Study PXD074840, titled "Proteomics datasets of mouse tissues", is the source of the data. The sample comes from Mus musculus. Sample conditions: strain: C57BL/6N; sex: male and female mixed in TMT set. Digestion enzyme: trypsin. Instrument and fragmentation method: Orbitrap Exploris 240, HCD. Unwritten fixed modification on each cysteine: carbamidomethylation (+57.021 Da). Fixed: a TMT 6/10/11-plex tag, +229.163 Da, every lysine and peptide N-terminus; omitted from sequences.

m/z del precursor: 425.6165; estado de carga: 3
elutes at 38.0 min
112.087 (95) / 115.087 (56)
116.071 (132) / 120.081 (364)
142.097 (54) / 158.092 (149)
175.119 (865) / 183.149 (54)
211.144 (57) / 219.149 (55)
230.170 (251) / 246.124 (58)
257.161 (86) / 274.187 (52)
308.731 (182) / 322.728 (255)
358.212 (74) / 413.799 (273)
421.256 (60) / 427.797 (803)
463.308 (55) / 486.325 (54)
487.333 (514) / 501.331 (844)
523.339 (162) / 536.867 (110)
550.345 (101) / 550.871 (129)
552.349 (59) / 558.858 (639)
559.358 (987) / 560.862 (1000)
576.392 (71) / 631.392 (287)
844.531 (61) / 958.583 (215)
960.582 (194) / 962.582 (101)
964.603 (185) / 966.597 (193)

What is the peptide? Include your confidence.
  GKPLFVR	high, 98%

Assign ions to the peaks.
y1+: 175.119
y2+: 274.187
y3+: 421.256
y5+: 631.392
b2++: 322.728
b4++: 427.797
b5++: 501.331
b6++: 550.871
y1-NH3+: 158.092
y2-NH3+: 257.161
internal PLF: 358.212
Imm-R-NH3: 112.087
Imm-F: 120.081
cleaved tag: 230.170

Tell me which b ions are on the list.
b2, b4, b5 and b6.

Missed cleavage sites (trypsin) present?
None.

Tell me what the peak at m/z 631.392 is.
m/z 631.392: y5+, the last 5 residues (PLFVR), charge 1+.

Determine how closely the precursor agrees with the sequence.
Theory gives m/z 425.6165; the error is then 0.0 ppm.